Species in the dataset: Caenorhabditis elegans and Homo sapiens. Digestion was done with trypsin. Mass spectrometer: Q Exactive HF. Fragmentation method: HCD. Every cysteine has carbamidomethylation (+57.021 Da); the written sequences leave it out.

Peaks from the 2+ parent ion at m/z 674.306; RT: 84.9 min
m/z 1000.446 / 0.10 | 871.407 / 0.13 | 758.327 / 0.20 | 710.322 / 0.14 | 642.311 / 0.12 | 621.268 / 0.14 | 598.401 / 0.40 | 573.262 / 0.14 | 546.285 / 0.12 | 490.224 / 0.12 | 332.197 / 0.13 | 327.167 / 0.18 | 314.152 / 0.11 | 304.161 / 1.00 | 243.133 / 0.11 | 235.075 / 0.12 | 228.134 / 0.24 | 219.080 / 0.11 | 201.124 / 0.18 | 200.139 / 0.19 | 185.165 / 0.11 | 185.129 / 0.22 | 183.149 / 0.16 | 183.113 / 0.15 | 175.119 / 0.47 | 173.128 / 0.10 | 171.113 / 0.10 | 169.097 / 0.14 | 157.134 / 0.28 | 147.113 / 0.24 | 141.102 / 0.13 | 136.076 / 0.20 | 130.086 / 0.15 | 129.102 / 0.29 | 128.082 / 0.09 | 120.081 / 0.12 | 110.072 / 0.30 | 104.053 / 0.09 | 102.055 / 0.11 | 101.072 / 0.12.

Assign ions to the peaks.
175.119 (y1 +R), 304.161 (y2 +E), 490.224 (y4 +AD), 621.268 (y5 +M), 758.327 (y6 +H), 871.407 (y7 +L), 1000.446 (y8 +E), 235.075 (b2 +M(ox)S), 102.055 (imm E), 104.053 (imm M), 110.072 (imm H)

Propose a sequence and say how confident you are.
1. M(ox)SLELHMADER (99%)

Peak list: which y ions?
y1, y2, y4, y5, y6, y7 and y8.

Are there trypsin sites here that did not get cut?
There are none.

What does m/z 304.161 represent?
m/z 304.161 is y2: the last 2 residues (ER), charge 1+.

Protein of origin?
NADH dehydrogenase [ubiquinone] 1 beta subcomplex subunit 6 (ndub-6, Q23597, Caenorhabditis elegans), residues 41 to 51.